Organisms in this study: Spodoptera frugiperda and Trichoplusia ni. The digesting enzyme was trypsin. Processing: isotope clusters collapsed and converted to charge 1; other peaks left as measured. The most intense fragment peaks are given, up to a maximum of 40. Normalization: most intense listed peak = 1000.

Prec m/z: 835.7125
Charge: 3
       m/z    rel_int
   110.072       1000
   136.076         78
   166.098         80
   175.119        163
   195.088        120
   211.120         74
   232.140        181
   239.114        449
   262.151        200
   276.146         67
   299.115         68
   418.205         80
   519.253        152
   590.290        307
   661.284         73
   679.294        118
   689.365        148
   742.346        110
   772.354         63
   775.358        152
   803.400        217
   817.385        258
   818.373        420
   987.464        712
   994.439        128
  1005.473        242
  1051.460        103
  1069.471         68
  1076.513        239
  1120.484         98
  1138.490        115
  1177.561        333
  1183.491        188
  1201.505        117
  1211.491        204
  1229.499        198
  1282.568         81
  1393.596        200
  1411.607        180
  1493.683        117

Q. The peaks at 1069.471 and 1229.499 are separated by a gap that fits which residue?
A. The two peaks differ by 160.028; this matches cysteine (C) with carbamidomethylation, residue mass 160.031.

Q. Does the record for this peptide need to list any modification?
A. Yes. Mods: carbamidomethylation on C11 and oxidation on W15.

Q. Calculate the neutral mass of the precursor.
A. Computed: 2504.116 Da. Method: (m/z − 1.00728) × 3.

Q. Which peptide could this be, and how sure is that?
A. HTVYTASHDGC[+57.0215]VTAW[+15.9949]NVATGEGR
Confidence in the match: high, 90%

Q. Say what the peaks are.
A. 110.07 -> immonium H, 136.08 -> immonium Y, 175.12 -> y1, 211.12 -> a2, 232.14 -> y2, 239.11 -> b2, 418.21 -> y4, 519.25 -> y5, 590.29 -> y6, 689.37 -> y7, 742.35 -> b7-H2O, 803.40 -> y8, 987.46 -> y9-H2O, 994.44 -> b9-H2O, 1005.47 -> y9, 1051.46 -> b10-H2O, 1069.47 -> b10, 1076.51 -> y10, 1177.56 -> y11, 1201.51 -> a11, 1211.49 -> b11-H2O, 1229.50 -> b11, 1411.61 -> b13-H2O, 1493.68 -> y14